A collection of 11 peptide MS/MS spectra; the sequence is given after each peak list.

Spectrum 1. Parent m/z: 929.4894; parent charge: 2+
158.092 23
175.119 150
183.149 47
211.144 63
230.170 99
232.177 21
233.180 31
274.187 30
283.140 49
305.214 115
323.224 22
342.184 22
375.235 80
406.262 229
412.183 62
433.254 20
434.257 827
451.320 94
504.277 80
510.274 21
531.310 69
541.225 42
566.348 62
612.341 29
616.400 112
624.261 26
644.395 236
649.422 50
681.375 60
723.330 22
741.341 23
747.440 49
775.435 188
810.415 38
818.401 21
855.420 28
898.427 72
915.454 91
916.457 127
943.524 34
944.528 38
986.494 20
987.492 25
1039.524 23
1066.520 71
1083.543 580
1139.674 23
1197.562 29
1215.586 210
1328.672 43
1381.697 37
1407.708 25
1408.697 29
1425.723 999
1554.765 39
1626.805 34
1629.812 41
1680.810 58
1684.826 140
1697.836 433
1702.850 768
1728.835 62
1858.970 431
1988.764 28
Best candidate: [TMTpro]-EPIMPAPGQEETVR (prob. 99%)
Formula: C74[13C]7H133N19[15N]2O26S
Monoisotopic mass: 1856.9627 Da
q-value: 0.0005
Source protein: Lipoma-preferred partner (LPP, Q93052)
Annotated peaks: y(1) 175.119; y(2) 274.187; y(3) 375.235; y(4) 504.277; y(7) 818.401; y(8) 915.454; y(9) 986.494; y(10) 1083.543; b(1) 434.257; b(2) 531.310; b(3) 644.395; b(4) 775.435; b(6) 943.524; y(1)-NH3 158.092; y(8)-NH3 898.427; y(10)-NH3 1066.520; y(11)-NH3 1197.562; a(1) 406.262; a(3) 616.400; a(4) 747.440; internal PGQ 283.140; internal PIM 342.184; internal PGQE 412.183; internal PIMPA 510.274; internal PGQEE 541.225; whole tag 305.214; b(6) 13C 944.528; y(9) 13C 987.492

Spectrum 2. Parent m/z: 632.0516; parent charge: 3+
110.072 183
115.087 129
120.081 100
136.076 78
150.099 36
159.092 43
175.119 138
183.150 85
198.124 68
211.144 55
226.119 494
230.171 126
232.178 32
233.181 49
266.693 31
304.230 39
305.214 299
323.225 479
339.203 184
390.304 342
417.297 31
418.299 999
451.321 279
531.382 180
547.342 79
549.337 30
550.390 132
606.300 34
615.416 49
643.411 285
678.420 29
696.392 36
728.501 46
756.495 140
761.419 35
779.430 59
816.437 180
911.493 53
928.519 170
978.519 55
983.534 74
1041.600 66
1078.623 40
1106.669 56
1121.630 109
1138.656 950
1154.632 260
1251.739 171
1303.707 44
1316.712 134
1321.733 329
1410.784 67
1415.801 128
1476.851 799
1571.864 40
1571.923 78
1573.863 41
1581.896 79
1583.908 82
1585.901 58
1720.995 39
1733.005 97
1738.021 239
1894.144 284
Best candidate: [TMTpro]-LPQITEIGMK[TMTpro]R (prob. 90%)
Formula: C72[13C]14H150N18[15N]4O22S
Monoisotopic mass: 1893.1367 Da
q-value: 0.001
Source protein: Leucine-rich repeat-containing protein 31 (LRRC31, Q6UY01)
Annotated peaks: y(1) 175.119; y(7) 1138.656; y(8) 1251.739; y(10) 1476.851; b(1) 418.299; b(3) 643.411; b(4) 756.495; y(7)-NH3 1121.630; a(1) 390.304; a(3) 615.416; a(4) 728.501; prec 1894.144; internal PQI 339.203; whole tag 305.214

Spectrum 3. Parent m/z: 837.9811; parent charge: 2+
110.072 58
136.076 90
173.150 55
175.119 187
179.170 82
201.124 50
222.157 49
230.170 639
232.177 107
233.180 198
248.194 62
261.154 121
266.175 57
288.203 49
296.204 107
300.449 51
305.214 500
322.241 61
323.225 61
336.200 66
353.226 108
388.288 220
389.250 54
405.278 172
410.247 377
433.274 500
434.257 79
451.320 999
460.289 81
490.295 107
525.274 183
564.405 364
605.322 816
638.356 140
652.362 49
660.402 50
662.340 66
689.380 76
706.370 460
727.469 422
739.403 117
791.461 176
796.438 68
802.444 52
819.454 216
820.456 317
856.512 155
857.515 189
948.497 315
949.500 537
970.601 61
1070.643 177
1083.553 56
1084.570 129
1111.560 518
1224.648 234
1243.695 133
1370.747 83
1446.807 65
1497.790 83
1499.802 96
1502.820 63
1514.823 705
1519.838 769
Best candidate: [TMTpro]-QGDTIEYLK[TMTpro] (prob. 99%)
Formula: C63[13C]14H125N13[15N]4O23
Monoisotopic mass: 1673.9485 Da
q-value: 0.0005
Source protein: Transmembrane protein 192 (TMEM192, Q8IY95)
Annotated peaks: y(1) 451.320; y(2) 564.405; y(3) 727.469; y(4) 856.512; y(6) 1070.643; b(1) 433.274; b(2) 490.295; b(3) 605.322; b(4) 706.370; b(5) 819.454; b(6) 948.497; b(7) 1111.560; b(8) 1224.648; a(1) 405.278; a(5) 791.461; imm. Y 136.076; whole tag 305.214

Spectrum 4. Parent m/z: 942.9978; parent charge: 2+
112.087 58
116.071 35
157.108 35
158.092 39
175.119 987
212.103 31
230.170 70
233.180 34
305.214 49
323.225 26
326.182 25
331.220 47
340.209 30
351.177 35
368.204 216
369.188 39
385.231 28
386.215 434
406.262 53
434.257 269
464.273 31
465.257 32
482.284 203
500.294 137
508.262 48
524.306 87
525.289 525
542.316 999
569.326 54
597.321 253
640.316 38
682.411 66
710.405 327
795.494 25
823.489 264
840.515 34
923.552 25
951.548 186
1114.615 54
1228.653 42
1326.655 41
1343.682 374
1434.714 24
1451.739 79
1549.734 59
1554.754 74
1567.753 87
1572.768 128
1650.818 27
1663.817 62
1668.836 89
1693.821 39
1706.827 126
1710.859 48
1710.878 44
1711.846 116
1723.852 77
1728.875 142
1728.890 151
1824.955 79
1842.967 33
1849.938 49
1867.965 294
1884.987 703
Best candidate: [TMTpro]-EYLLQYNDPNRR (prob. 99%)
Formula: C77[13C]7H130N22[15N]2O25
Monoisotopic mass: 1883.9815 Da
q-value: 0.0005
Source protein: NADH dehydrogenase [ubiquinone] 1 beta subcomplex subunit 4 (NDUFB4, O95168)
Annotated peaks: y(1) 175.119; y(2) 331.220; y(4) 542.316; y(11) 1451.739; b(1) 434.257; b(2) 597.321; b(3) 710.405; b(4) 823.489; b(5) 951.548; b(6) 1114.615; b(7) 1228.653; b(8) 1343.682; b(11) 1710.878; y(1)-H2O 157.108; y(1)-NH3 158.092; y(4)-H2O 524.306; y(4)-NH3 525.289; y(5)-NH3 640.316; y(11)-NH3 1434.714; b(8)-NH3 1326.655; a(1) 406.262; a(2) 569.326; a(3) 682.411; a(4) 795.494; a(5) 923.552; prec 1884.987; internal PN 212.103; internal PNR 368.204; imm. R-NH3 112.087; whole tag 305.214

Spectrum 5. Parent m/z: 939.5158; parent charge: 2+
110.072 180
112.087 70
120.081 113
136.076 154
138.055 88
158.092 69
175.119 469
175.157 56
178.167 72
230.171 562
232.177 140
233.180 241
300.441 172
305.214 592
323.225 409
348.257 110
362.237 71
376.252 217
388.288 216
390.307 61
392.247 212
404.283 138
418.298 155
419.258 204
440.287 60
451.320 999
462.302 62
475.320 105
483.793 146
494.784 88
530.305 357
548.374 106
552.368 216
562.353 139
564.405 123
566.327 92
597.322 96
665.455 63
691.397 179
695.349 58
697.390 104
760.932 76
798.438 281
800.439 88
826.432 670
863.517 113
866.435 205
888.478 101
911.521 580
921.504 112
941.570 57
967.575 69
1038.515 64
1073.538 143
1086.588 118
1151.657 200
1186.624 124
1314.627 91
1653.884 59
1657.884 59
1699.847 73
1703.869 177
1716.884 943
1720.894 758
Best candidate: [TMTpro]-NFANDATFEIK[TMTpro] (prob. 99%)
Formula: C73[13C]14H134N16[15N]4O25
Monoisotopic mass: 1877.0180 Da
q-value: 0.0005
Source protein: Pyruvate dehydrogenase E1 component subunit alpha, somatic form, mitochondrial (PDHA1, P08559)
Annotated peaks: y(1) 451.320; y(2) 564.405; y(5) 941.570; b(1) 419.258; b(2) 566.327; b(5) 866.435; b(7) 1038.515; b(9) 1314.627; imm. F 120.081; whole tag 305.214

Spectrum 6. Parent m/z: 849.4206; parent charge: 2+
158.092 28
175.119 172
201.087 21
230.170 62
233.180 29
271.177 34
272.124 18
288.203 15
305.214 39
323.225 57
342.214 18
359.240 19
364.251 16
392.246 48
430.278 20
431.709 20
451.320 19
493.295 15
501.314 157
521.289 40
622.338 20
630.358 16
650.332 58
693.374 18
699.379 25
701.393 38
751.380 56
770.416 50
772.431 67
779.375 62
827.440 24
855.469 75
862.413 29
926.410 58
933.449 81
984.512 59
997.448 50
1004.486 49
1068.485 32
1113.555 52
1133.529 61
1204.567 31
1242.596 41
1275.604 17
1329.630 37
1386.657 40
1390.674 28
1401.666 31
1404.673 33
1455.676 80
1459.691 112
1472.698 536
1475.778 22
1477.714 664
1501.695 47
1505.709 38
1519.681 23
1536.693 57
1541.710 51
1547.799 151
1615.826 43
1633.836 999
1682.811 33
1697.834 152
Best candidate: [TMTpro]-SEEEM[Oxidation]AAEAAALR (prob. 99%)
Formula: C63[13C]7H117N17[15N]2O27S
Monoisotopic mass: 1696.8263 Da
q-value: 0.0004
Source protein: Bis(5'-adenosyl)-triphosphatase (FHIT, P49789)
Annotated peaks: y(1) 175.119; y(2) 288.203; y(3) 359.240; y(4) 430.278; y(5) 501.314; y(6) 630.358; y(7) 701.393; y(8) 772.431; b(1) 392.246; b(2) 521.289; b(3) 650.332; b(4) 779.375; b(5) 926.410; b(6) 997.448; b(7) 1068.485; y(1)-NH3 158.092; y(2)-NH3 271.177; y(3)-NH3 342.214; y(9)-CH4SO 855.469; y(10)-CH4SO 984.512; y(11)-CH4SO 1113.555; y(12)-CH4SO 1242.596; b(5)-CH4SO 862.413; b(6)-CH4SO 933.449; b(7)-CH4SO 1004.486; b(8)-CH4SO 1133.529; b(9)-CH4SO 1204.567; b(10)-CH4SO 1275.604; b(12)-H2O 1505.709; a(1) 364.251; a(2) 493.295; a(3) 622.338; a(4) 751.380; prec 1697.834; internal AAE 272.124; whole tag 305.214

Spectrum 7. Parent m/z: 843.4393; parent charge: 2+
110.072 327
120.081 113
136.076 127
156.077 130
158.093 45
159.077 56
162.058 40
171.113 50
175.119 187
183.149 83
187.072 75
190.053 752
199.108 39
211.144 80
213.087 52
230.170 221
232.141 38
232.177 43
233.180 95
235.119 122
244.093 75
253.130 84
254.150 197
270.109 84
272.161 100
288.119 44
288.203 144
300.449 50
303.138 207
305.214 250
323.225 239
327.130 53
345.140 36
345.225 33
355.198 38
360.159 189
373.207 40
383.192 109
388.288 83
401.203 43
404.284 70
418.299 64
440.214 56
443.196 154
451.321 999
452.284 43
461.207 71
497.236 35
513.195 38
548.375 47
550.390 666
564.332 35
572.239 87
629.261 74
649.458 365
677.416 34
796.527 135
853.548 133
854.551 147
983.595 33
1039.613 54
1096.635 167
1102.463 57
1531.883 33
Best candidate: [Acetyl]-M[Oxidation]LGTEGGEGFVVK[TMTpro] (prob. 99%)
Formula: C68[13C]7H121N15[15N]2O24S
Monoisotopic mass: 1684.8667 Da
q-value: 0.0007
Source protein: Heterogeneous nuclear ribonucleoprotein H (HNRNPH1, P31943)
Annotated peaks: y(1) 451.321; y(2) 550.390; y(3) 649.458; y(4) 796.527; y(5) 853.548; y(7) 1039.613; y(8) 1096.635; b(1) 190.053; b(2) 303.138; b(3) 360.159; b(4) 461.207; b(4)-H2O 443.196; b(5)-H2O 572.239; b(6)-H2O 629.261; a(1) 162.058; internal GT 159.077; internal LG 171.113; internal EG 187.072; internal EGG 244.093; internal LGT-H2O 254.150; internal GTE-H2O 270.109; internal LGT 272.161; internal GTE 288.119; internal GTEG 345.140; internal LGTE 401.203; imm. F 120.081; whole tag 305.214; y(5) 13C 854.551

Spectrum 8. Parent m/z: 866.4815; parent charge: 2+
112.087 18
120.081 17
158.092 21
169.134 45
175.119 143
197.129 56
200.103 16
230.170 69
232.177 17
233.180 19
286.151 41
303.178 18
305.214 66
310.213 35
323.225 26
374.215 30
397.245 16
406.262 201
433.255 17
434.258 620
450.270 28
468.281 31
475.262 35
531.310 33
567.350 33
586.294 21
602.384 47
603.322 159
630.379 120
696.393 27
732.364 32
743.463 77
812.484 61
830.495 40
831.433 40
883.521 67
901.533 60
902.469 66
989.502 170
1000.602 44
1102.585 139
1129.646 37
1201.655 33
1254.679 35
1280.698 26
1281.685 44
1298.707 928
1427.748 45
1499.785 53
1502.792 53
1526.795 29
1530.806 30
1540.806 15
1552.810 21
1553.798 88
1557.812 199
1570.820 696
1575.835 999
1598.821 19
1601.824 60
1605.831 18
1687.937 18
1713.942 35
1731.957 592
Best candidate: [TMTpro]-EPVISAVEQTAQR (prob. 99%)
Formula: C68[13C]7H127N19[15N]2O25
Monoisotopic mass: 1730.9488 Da
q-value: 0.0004
Source protein: Titin (TTN, Q8WZ42)
Annotated peaks: y(1) 175.119; y(2) 303.178; y(3) 374.215; y(4) 475.262; y(5) 603.322; y(6) 732.364; y(7) 831.433; y(8) 902.469; y(9) 989.502; y(10) 1102.585; y(11) 1201.655; y(12) 1298.707; b(1) 434.258; b(2) 531.310; b(3) 630.379; b(4) 743.463; b(5) 830.495; b(6) 901.533; b(7) 1000.602; b(8) 1129.646; y(1)-NH3 158.092; y(2)-NH3 286.151; y(5)-NH3 586.294; y(12)-H2O 1280.698; y(12)-NH3 1281.685; b(5)-H2O 812.484; b(6)-H2O 883.521; b(12)-NH3 1540.806; a(1) 406.262; a(3) 602.384; prec 1731.957; internal PV-CO 169.134; internal PV 197.129; internal AQ 200.103; internal PVI 310.213; internal PVIS 397.245; internal PVISA 468.281; internal PVISAV 567.350; imm. R-NH3 112.087; whole tag 305.214

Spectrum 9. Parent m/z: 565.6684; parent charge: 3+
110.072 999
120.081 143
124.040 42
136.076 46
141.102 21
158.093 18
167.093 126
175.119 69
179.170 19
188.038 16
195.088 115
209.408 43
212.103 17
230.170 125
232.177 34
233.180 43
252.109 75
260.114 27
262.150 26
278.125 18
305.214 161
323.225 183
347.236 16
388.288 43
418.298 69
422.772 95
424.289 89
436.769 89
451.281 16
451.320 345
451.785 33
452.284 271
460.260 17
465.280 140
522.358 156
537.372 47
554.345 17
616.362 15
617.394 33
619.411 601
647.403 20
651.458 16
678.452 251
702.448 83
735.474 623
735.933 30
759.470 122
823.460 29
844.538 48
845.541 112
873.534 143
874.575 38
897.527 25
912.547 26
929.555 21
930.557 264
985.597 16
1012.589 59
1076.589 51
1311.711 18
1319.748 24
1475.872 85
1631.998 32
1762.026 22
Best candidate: [TMTpro]-FLLGHGM[Oxidation]PAK[TMTpro] (prob. 99%)
Formula: C66[13C]14H129N15[15N]4O18S
Monoisotopic mass: 1693.9835 Da
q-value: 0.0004
Source protein: ABC-type organic anion transporter ABCA8 (ABCA8, O94911)
Annotated peaks: y(1) 451.320; y(2) 522.358; y(3) 619.411; b(1) 452.284; b(3) 678.452; b(4) 735.474; b(5) 2+ 436.769; b(6) 929.555; b(6) 2+ 465.280; b(7) 1076.589; y(4)-CH4SO 702.448; y(5)-CH4SO 759.470; b(7)-CH4SO 1012.589; a(1) 424.289; a(2) 537.372; internal GH-CO 167.093; internal GH 195.088; internal GHG 252.109; imm. H 110.072; imm. F 120.081; whole tag 305.214

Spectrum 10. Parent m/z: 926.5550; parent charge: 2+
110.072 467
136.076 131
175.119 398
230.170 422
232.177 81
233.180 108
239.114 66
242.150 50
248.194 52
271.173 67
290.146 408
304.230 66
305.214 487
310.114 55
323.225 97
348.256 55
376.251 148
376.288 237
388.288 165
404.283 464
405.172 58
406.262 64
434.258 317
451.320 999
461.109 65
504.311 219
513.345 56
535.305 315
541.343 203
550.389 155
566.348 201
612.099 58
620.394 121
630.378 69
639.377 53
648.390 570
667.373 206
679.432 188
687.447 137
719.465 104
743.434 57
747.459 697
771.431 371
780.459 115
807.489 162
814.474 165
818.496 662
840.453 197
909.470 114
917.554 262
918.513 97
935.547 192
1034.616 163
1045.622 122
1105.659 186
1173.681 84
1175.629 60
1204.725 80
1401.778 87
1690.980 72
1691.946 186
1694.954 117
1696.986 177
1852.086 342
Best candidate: [TMTpro]-ETLVAVQQLDK[TMTpro] (prob. 99%)
Formula: C70[13C]14H144N16[15N]4O25
Monoisotopic mass: 1851.0963 Da
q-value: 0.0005
Source protein: Nesprin-1 (SYNE1, Q8NF91)
Annotated peaks: y(1) 451.320; y(2) 566.348; y(3) 679.432; y(4) 807.489; y(5) 935.547; y(6) 1034.616; y(7) 1105.659; y(8) 1204.725; b(1) 434.258; b(2) 535.305; b(3) 648.390; b(4) 747.459; b(5) 818.496; b(7) 1045.622; b(8) 1173.681; b(3)-H2O 630.378; a(1) 406.262; a(3) 620.394; a(4) 719.465; internal QL 242.150; whole tag 305.214

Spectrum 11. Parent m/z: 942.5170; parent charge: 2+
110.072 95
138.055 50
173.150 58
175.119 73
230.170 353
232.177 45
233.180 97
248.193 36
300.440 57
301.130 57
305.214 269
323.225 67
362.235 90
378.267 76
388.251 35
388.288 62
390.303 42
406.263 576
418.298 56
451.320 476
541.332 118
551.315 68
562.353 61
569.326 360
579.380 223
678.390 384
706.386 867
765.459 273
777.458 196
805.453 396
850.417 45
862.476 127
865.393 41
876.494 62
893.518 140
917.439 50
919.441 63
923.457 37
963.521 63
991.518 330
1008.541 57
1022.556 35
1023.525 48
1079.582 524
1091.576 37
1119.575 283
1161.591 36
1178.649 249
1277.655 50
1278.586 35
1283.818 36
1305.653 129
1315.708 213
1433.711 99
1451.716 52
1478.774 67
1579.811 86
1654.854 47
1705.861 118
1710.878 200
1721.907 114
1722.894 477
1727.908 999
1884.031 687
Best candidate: [TMTpro]-TYHVGEQWQK[TMTpro] (prob. 99%)
Formula: C74[13C]14H132N18[15N]4O23
Monoisotopic mass: 1883.0187 Da
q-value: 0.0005
Source protein: Fibronectin (FN1, P02751)
Annotated peaks: y(1) 451.320; y(2) 579.380; y(3) 765.459; y(4) 893.518; y(5) 1022.556; y(6) 1079.582; y(7) 1178.649; y(8) 1315.708; y(9) 1478.774; b(1) 406.263; b(2) 569.326; b(3) 706.386; b(4) 805.453; b(5) 862.476; b(6) 991.518; b(7) 1119.575; b(8) 1305.653; b(9) 1433.711; y(2)-NH3 562.353; y(4)-NH3 876.494; b(2)-H2O 551.315; a(1) 378.267; a(2) 541.332; a(3) 678.390; a(4) 777.458; a(6) 963.521; a(7) 1091.576; a(8) 1277.655; prec 1884.031; internal YH 301.130; imm. H 110.072; whole tag 305.214

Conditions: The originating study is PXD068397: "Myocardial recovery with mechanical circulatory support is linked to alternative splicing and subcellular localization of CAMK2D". Sampled organism(s): Homo sapiens. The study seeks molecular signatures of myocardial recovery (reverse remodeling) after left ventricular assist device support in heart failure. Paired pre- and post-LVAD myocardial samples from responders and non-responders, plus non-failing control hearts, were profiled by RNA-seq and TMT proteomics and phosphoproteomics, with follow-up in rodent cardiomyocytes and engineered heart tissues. Cleaved with trypsin. Acquired on Q Exactive HF-X. Fragment m/z values are singly charged equivalents where a charge could be assigned, and as recorded otherwise.